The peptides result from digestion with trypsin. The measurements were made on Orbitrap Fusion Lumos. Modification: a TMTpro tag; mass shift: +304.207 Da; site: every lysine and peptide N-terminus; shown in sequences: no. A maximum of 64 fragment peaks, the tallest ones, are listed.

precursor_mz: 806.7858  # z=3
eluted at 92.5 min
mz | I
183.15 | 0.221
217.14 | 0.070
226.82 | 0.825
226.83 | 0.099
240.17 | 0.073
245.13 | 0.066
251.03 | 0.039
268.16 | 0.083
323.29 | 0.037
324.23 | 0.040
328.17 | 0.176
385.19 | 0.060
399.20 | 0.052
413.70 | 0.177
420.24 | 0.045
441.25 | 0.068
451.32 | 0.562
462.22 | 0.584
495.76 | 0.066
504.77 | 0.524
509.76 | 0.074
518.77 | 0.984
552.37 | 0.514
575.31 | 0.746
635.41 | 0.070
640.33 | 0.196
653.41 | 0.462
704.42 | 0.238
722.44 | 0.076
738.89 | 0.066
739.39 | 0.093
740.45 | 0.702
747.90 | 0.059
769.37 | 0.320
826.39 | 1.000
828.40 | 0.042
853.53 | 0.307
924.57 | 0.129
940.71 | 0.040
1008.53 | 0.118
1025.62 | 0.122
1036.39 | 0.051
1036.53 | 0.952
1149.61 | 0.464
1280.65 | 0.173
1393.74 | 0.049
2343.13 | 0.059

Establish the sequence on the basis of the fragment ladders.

With m/z 806.7858 and charge 3+, the precursor has a neutral mass of 2417.336 Da.

Reading the y ions from the C-terminus, with water plus a proton (19.018) as the start:
y1 451.32: +432.30 = K(+304.21)
y2 552.37: +101.05 = T
y3 653.41: +101.04 = T
y4 740.45: +87.04 = S
y5 853.53: +113.08 = L/I
y6 924.57: +71.04 = A
y7 1025.62: +101.05 = T
Last y -> MH+ (whole peptide): 1392.72 = a gap (residues unknown)

Here is the b series, read from the N-terminus and starting from a proton (1.007):
b1 420.24: +419.23 = D with the terminal +304.21
b3 640.33: +220.09 = a gap, perhaps G + Y
b4 769.37: +129.04 = E
b5 826.39: +57.02 = G
b7 1036.53: +210.14 = a gap, perhaps L/I + P
b8 1149.61: +113.08 = L/I
b9 1280.65: +131.04 = M
b10 1393.74: +113.09 = L/I

Partial sequence: D<gap 220.09>EG<gap 210.14>LMLTALSTTK. Mass does not tell L from I, so L stands for either.

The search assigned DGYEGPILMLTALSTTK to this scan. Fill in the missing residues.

220.09 = GY (calculated 220.085)
210.14 = PI (calculated 210.137)
The whole peptide comes to 2417.337 Da, against 2417.336 measured.

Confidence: 0.99
Annotated peaks:
  826.39 b5
  1036.53 b7
  740.45 y4
  451.32 y1
  552.37 y2
  1149.61 b8
  653.41 y3
  769.37 b4
  853.53 y5
  640.33 b3
  1280.65 b9
  924.57 y6
  1025.62 y7
  1008.53 a7
  268.16 int. GPI
  722.44 y4-H2O
  635.41 y3-H2O
  217.14 int. LM-CO
  245.13 int. LM
  1393.74 b10
  420.24 b1
  324.23 int. PIL